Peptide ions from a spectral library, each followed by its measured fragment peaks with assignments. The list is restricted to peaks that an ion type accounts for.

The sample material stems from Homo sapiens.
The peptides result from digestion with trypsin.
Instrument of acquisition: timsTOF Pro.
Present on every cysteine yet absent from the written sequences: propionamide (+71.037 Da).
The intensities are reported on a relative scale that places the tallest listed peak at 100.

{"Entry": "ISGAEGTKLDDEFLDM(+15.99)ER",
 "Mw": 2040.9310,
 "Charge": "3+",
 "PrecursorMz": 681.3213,
 "ms2": {"304.166": [9, "y2"],"340.160": [8, "y5^2+"],"387.201": [5, "y3-CH4SO"],"451.195": [15, "y3"],"544.276": [4, "b11^2+"],"566.223": [41, "y4"],"615.308": [8, "y5-CH4SO"],"675.645": [4, "precursor-NH3^3+"],"679.310": [43, "y5"],"744.389": [12, "b8"],"762.376": [10, "y6-CH4SO"],"826.381": [20, "y6"],"955.420": [5, "y7"],"964.933": [51, "y17^2+"],"972.497": [4, "b10"],"1070.444": [13, "y8"],"1185.454": [11, "y9"],"1216.577": [17, "b12"],"1298.556": [21, "y10"],"1363.623": [5, "b13"],"1584.724": [29, "y13"],"1695.757": [8, "y14-H2O"],"1713.754": [32, "y14"],"1777.828": [43, "y16-CH4SO"],"1823.811": [9, "y16-H2O"],"1841.823": [100, "y16"],"1864.854": [20, "y17-CH4SO"],"1910.840": [25, "y17-H2O"]}}
Match confidence: 99%

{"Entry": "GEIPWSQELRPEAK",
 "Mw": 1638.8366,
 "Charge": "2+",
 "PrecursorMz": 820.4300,
 "ms2": {"444.249": [3, "y4"],"600.348": [4, "y5"],"662.344": [4, "y11-NH3^2+"],"713.423": [4, "y6"],"842.474": [7, "y7"],"1040.512": [1, "b9"],"1057.557": [6, "y9"],"1196.583": [5, "b10"],"1243.636": [3, "y10"],"1340.701": [62, "y11"],"1453.779": [10, "y12"],"1639.846": [100, "precursor"]}}
Match confidence: 99%

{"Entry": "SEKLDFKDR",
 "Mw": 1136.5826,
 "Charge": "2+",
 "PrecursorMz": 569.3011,
 "ms2": {"327.166": [3, "b3-H2O"],"345.177": [5, "b3"],"371.229": [2, "internal EKL"],"391.195": [2, "internal DFK"],"401.212": [5, "y3-NH3"],"418.244": [5, "y3"],"430.267": [3, "a4"],"440.252": [4, "b4-H2O"],"452.260": [2, "y7-H2O^2+"],"458.260": [13, "b4"],"555.281": [2, "b5-H2O"],"556.268": [2, "b5-NH3"],"565.306": [31, "y4"],"573.290": [10, "b5"],"663.306": [5, "y5-NH3"],"680.336": [75, "y5"],"775.414": [2, "y6-H2O"],"776.397": [4, "y6-NH3"],"793.421": [100, "y6"],"904.488": [12, "y7-NH3"],"921.517": [61, "y7"],"963.487": [3, "b8"],"1032.552": [10, "y8-H2O"],"1050.563": [11, "y8"],"1137.591": [96, "precursor"]}}
Match confidence: 99%

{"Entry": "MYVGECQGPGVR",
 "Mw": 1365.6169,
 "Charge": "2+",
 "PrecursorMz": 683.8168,
 "ms2": {"263.137": [2, "internal YV"],"267.116": [33, "a2"],"295.113": [17, "b2"],"361.118": [3, "internal GEC"],"394.180": [3, "b3"],"428.263": [6, "y4"],"451.202": [7, "b4"],"468.260": [3, "y5-NH3"],"485.284": [22, "y5"],"596.318": [4, "y6-NH3"],"613.341": [21, "y6"],"674.814": [4, "precursor-H2O^2+"],"675.307": [5, "precursor-NH3^2+"],"675.812": [8, "precursor-NH3^2+ 13C"],"787.385": [39, "y7"],"882.353": [4, "b7"],"898.422": [4, "y8-H2O"],"916.428": [18, "y8"],"956.423": [4, "y9-NH3"],"973.449": [100, "y9"],"1055.509": [3, "y10-NH3"],"1072.519": [97, "y10"],"1235.581": [17, "y11"]}}
Match confidence: 99%